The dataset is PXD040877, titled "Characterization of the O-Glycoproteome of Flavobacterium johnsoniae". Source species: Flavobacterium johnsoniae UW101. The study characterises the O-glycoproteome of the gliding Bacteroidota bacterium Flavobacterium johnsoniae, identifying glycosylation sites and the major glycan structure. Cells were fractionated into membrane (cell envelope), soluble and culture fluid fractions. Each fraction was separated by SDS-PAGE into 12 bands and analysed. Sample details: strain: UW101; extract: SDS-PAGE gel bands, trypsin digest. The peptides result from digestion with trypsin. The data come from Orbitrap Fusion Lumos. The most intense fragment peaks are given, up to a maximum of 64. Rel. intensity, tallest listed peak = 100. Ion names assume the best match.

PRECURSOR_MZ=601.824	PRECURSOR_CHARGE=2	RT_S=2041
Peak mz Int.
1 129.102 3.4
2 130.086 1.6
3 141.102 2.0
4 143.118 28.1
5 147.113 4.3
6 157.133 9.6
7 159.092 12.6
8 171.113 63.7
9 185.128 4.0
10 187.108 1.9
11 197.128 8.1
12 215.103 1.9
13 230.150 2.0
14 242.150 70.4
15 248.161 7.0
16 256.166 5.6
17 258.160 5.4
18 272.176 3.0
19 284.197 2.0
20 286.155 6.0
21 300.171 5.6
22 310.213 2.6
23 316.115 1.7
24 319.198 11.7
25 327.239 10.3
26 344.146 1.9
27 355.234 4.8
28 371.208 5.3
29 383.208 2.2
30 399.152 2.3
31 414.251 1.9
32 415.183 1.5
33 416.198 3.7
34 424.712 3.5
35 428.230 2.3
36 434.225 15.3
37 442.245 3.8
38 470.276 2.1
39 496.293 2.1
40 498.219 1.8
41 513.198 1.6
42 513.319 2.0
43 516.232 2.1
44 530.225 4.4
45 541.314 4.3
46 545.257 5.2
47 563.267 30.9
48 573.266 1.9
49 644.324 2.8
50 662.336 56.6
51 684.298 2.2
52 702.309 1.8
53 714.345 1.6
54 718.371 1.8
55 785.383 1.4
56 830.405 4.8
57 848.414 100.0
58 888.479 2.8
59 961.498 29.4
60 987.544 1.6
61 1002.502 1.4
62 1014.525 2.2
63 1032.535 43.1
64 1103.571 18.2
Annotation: y1 +K = 147.113, y2 +T = 248.161, y3 +A = 319.198, y4 +D = 434.225, y5 +E = 563.267, y6 +V = 662.336, y7 +W = 848.414, y7++ = 424.712, y8 +L = 961.498, y9 +A = 1032.535, y10 +A = 1103.571, b2 +VA = 171.113, b3 +A = 242.150, b4 +L = 355.234, b5 +W = 541.314, y1-H2O = 129.102, y1-NH3 = 130.086, y2-H2O = 230.150, y5-H2O = 545.257, y6-H2O = 644.324, y7-H2O = 830.405, y7-NH3++ = 416.198, y9-H2O = 1014.525, a2 = 143.118, a4 = 327.239, a5 = 513.319, int(AL-CO) = 157.133, int(AL) = 185.128, int(AAL) = 256.166, int(WV-CO) = 258.160, int(LW-CO) = 272.176, int(WV) = 286.155, int(LW) = 300.171, int(EDA) = 316.115, int(VED) = 344.146, int(ALW) = 371.208, int(VEDA) = 415.183, int(AALW) = 442.245, int(ALWV) = 470.276, int(WVED) = 530.225, immonium W = 159.092
Best candidate: VAALWVEDATK
Chance of being right: 99%
Elemental formula: C55H87N13O17; Calculated monoisotopic mass: 1201.6343 Da; Share of listed intensity explained: 92%; Cleavages seen: 10 of 10; From protein: 4-hydroxyphenylpyruvate dioxygenase (Fjoh_0729, A5FM06); Residues whose order the peaks leave open: none